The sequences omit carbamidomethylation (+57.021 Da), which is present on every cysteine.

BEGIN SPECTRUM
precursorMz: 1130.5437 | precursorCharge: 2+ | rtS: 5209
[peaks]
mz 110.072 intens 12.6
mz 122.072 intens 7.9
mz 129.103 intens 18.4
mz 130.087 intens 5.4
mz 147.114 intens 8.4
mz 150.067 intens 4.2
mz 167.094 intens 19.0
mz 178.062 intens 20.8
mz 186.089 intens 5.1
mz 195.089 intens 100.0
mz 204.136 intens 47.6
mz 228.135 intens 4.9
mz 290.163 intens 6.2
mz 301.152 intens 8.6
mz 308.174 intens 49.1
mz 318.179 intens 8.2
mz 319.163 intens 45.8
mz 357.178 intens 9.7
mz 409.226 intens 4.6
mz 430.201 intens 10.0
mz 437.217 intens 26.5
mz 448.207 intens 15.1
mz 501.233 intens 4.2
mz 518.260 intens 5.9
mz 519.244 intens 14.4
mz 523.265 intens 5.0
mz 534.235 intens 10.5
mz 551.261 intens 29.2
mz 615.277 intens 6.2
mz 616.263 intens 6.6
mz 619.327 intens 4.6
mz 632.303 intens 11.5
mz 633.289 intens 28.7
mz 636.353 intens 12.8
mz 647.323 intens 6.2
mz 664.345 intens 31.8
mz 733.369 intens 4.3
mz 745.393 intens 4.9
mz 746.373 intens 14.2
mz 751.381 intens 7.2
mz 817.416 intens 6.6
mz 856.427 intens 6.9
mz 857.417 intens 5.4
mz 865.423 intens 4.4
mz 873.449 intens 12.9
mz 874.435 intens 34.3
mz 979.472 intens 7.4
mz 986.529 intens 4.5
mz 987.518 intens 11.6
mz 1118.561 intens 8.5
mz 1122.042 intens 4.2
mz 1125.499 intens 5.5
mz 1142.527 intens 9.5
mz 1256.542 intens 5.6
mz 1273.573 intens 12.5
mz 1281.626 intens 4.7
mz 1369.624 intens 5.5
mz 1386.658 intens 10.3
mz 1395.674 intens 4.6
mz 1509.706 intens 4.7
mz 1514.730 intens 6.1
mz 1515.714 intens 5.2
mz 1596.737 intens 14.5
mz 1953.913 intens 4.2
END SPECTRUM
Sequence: GHLENISNNYMIGAINAEN[+0.9840]GK
Reliability: firm, 99%
Molecular formula: C95H150N28O34S; Calculated monoisotopic mass: 2259.0590 Da; Precursor error: +6.1 ppm; Cleavages seen: 19 of 20; Protein's organism: Candida albicans; Residues the ladder does not order: G1-H2
Peak identities: 147.114 = y1, 204.136 = y2, 319.163 = y3, 448.207 = y4, 519.244 = y5, 633.289 = y6, 746.373 = y7, 817.416 = y8, 874.435 = y9, 987.518 = y10, 1118.561 = y11, 1281.626 = y12, 1395.674 = y13, 1509.706 = y14, 1596.737 = y15, 195.089 = b2, 308.174 = b3, 437.217 = b4, 551.261 = b5, 664.345 = b6, 751.381 = b7, 865.423 = b8, 979.472 = b9, 1142.527 = b10, 1273.573 = b11, 1386.658 = b12, 1514.730 = b14, 129.103 = y1-18, 130.087 = y1-17, 301.152 = y3-18, 430.201 = y4-18, 501.233 = y5-18, 615.277 = y6-18, 616.263 = y6-17, 856.427 = y9-18, 632.303 = y12-18^2, 290.163 = b3-18, 534.235 = b5-17, 647.323 = b6-17, 733.369 = b7-18, 1125.499 = b10-17, 1256.542 = b11-17, 1369.624 = b12-17, 167.094 = a2, 409.226 = a4, 523.265 = a5, 636.353 = a6, 1122.042 = precursor-17^2, 186.089 = internal NA, 228.135 = internal NI, 357.178 = internal LEN, 110.072 = Imm-H

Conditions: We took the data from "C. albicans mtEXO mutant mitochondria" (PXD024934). The sample derives from Candida albicans. The sample: material: isolated mitochondria; extract: FASP trypsin digest. Protease for the digest: trypsin. The spectra come from LTQ Orbitrap Elite, and fragmentation was by HCD.